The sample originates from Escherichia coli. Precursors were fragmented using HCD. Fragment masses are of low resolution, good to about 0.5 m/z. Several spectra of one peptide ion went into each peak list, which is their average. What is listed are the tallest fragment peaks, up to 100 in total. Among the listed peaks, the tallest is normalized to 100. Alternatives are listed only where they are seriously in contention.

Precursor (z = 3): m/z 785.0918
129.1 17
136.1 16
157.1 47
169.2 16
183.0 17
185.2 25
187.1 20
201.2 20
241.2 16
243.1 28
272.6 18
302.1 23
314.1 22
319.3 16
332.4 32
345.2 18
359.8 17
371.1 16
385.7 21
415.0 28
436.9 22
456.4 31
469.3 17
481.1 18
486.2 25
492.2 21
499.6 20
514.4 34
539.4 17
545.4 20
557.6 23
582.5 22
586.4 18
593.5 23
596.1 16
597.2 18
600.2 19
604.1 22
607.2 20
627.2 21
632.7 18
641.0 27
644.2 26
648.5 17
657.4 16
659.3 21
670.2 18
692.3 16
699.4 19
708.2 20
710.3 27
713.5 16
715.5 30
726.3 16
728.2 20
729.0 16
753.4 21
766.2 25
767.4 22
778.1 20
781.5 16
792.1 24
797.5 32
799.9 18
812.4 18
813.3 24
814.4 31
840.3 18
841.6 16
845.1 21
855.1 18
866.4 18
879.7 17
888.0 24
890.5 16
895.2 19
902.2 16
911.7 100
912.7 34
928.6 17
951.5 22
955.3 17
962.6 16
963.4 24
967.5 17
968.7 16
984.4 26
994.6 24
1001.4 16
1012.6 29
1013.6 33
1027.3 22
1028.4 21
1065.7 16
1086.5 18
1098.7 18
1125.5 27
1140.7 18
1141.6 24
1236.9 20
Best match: AIEAEITAQASQGATPVLLAVDGK
Assignment confidence: 0.99
PTMs: none
Formula: C102H173N27O36
Calculated mass: 2352.2537 Da
Share of listed intensity explained: 28%
Cleavages seen: 11 of 23
Explained peaks: 129.1 = y1-H2O, 157.1 = a2, 185.2 = b2, 187.1 = y2-NH3, 314.1 = b3, 319.3 = y3, 456.4 = y9²⁺, 514.4 = b5, 607.2 = b12²⁺, 715.5 = y7, 778.1 = y16²⁺, 781.5 = b8-H2O, 797.5 = y8-NH3, 814.4 = y8, 911.7 = y9, 912.7 = y9 isotope, 994.6 = y10-H2O, 1012.6 = y10, 1065.7 = y11-H2O, 1140.7 = y12, 1141.6 = y23²⁺